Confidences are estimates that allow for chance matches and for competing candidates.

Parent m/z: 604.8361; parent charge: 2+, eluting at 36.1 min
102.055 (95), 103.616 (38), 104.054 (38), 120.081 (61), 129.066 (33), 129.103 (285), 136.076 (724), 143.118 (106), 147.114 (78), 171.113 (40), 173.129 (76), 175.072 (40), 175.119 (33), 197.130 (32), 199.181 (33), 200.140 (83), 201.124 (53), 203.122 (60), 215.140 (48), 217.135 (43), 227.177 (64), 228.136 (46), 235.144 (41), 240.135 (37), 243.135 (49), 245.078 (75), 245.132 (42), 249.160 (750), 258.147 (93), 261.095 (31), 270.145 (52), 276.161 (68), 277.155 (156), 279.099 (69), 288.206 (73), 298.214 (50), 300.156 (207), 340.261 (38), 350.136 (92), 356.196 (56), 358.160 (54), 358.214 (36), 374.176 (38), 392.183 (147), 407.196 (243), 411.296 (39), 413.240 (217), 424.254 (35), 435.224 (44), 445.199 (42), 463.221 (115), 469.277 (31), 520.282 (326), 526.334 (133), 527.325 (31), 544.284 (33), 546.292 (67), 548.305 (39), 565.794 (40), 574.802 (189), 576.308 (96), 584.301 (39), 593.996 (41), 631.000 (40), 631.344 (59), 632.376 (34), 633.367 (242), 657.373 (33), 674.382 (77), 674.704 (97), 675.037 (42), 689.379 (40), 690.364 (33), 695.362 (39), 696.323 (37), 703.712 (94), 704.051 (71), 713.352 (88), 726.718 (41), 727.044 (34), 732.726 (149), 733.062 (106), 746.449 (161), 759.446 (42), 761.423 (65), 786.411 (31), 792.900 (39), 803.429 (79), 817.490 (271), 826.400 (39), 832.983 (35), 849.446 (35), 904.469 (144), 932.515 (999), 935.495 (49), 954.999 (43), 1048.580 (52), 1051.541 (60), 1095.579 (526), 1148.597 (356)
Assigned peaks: y(1) +K at 147.114, y(3) +ME at 407.196, y(4) +L at 520.282, y(5) +I at 633.367, y(6) +L at 746.449, y(7) +A at 817.490, y(8) +D at 932.515, y(9) +Y at 1095.579, b(2) +IY at 277.155, b(3) +D at 392.183, b(4) +A at 463.221, b(5) +L at 576.308, y(1)-H2O at 129.103, y(2)-H2O at 258.147, b(3)-H2O at 374.176, a(2) at 249.160, a(4) at 435.224, internal-LI-CO at 199.181, internal-LI at 227.177, internal-LM at 245.132, internal-YD at 279.099, internal-ALI at 298.214, internal-DAL at 300.156, internal-LIL at 340.261, internal-YDA at 350.136, internal-ALIL at 411.296, internal-DALI at 413.240, imm. E at 102.055, imm. M at 104.054, imm. Y at 136.076
Call: IYDALILMEK
Conf.: 99%
PTMs: none | Formula: C56H93N11O16S | Calculated mass: 1207.6522 Da | Error: +4.5 ppm | Backbone bonds with an ion: 8 of 9 | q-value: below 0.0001 | Source protein: CBS domain-containing protein (MMP0052, Q6M165) | Position in protein: 252-261 | Organism: Methanococcus maripaludis | Precursor neutral mass: 1207.658 Da
Probable second peptide in the scan: AGINIDEISSLEDFKKIPFTEKEELR, 5+, precursor 605.12. Ions: b(2) at 129.066, y(1) at 175.119, y(2) at 288.206, b(4) at 356.196, b(5) at 469.277, y(4) at 546.292, y(5) at 674.382, b(7) at 713.352, y(6) at 803.429, y(8) at 1051.541, y(9) at 1148.597

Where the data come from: The study's record names Nitratidesulfovibrio vulgaris str. Hildenborough and Methanococcus maripaludis S2. Sample conditions: treatment: monoculture; material: whole cells; medium: CCMA medium, anaerobic, 37 °C; time: stationary phase. Proteolysis was carried out with trypsin. Spectra were recorded on Orbitrap Exploris 480 using HCD fragmentation.